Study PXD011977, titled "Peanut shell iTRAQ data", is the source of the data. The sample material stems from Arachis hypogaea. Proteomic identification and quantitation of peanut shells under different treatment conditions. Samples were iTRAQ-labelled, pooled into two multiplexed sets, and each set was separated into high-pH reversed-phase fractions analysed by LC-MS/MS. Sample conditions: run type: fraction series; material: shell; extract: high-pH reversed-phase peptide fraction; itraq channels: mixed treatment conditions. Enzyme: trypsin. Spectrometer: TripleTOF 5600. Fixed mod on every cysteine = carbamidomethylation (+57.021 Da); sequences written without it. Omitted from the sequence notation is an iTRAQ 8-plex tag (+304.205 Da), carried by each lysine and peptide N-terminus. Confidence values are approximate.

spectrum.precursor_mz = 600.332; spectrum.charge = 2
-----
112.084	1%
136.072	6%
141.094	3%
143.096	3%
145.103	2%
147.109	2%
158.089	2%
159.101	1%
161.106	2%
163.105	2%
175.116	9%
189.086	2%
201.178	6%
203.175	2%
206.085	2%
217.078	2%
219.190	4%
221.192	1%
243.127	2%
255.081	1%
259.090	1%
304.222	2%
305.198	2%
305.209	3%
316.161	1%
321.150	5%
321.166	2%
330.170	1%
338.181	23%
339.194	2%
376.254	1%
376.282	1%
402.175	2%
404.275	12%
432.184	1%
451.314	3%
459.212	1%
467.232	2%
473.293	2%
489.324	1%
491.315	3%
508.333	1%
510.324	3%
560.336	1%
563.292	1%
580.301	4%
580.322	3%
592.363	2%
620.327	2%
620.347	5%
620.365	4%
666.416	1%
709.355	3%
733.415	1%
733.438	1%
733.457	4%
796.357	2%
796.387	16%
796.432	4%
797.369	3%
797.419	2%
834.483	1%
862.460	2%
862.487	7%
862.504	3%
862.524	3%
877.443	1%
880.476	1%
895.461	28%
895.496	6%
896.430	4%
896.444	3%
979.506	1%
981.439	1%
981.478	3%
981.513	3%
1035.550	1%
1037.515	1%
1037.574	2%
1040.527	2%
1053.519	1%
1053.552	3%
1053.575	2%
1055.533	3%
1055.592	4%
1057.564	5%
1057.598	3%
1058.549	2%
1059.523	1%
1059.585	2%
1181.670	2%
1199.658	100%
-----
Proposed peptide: VSELEYR (confidence 0.99)
Molecular formula: C46[13C]7H86N13[15N]O17
Bond coverage: 6 of 6
Observed mass: 1198.649 Da
Order taken from the database: none
What each peak is:
ion	m/z
precursor+	1199.658
y2+	338.181
y6+	796.387
b1+	404.275
y1+	175.116
b5+	862.487
b3+	620.347
y2-NH3+	321.150
y4+	580.301
b2+	491.315
whole tag	305.209
y5+	709.355
y3+	467.232
a3+	592.363
b2-H2O+	473.293
a5+	834.483
b4+	733.438
y4-NH3+	563.292
a1+	376.282